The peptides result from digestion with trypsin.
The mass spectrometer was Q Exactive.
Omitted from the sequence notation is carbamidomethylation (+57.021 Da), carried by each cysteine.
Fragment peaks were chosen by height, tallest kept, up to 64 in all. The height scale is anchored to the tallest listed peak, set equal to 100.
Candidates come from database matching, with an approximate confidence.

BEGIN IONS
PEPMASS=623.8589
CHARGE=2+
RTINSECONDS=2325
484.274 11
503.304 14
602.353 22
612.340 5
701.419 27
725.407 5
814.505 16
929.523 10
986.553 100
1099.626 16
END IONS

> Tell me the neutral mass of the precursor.
A neutral mass of 1245.703 Da follows from (m/z − 1.00728) × 2.

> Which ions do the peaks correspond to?
- y5, 602.353
- y6 +V, 701.419
- y7 +I, 814.505
- y8 +D, 929.523
- y9 +G, 986.553
- y10 +L, 1099.626

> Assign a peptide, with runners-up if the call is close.
1. FLGDIVVQLDK, probability 0.99

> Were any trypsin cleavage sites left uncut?
Zero.